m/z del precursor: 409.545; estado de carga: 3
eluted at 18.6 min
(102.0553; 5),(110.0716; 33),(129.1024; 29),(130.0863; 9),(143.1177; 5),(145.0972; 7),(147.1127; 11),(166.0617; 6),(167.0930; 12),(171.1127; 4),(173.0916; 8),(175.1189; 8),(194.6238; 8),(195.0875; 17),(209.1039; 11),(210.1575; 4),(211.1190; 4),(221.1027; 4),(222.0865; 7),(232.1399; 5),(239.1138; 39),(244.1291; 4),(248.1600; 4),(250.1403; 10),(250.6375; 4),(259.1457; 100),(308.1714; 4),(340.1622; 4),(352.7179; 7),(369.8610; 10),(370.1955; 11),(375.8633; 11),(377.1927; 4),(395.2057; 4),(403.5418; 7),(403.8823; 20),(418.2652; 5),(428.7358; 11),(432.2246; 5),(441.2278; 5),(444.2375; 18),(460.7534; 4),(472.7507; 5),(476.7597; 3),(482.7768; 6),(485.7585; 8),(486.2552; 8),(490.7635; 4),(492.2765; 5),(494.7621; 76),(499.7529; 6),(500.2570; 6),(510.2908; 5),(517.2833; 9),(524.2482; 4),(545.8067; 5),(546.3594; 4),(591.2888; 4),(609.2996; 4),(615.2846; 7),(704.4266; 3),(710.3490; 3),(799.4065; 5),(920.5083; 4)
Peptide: THTAAIDERGR, probability 99%
Theoretical neutral mass: 1225.6163 Da | From protein: Serine/threonine-protein kinase Nek9 (NEK9, Q8TD19) | Residues: 607-617 | Measured neutral mass: 1225.613 Da
Fragment assignments: 259.15 y4++ | 494.76 y9++ | 239.11 b2 | 110.07 immonium H | 444.24 y8++ | 375.86 y10+++ | 250.14 y4-H2O++ | 517.28 y4 | 194.62 y3++ | 173.09 internal TA | 175.12 y1 | 485.76 y9-H2O++ | 403.54 prec-H2O+++ | 145.10 internal TA-CO | 615.28 y5-NH3 | 500.26 y4-NH3 | 799.41 y7-NH3 | 232.14 y2 | 102.06 immonium E | 244.13 internal TAA | 340.16 b3 | 221.10 b2-H2O | 211.12 a2 | 710.35 b7

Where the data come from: The origin of the sample is Homo sapiens. The sample: material: cultured breast cancer cells. Protein digestion was performed with trypsin. Dissociation method: HCD.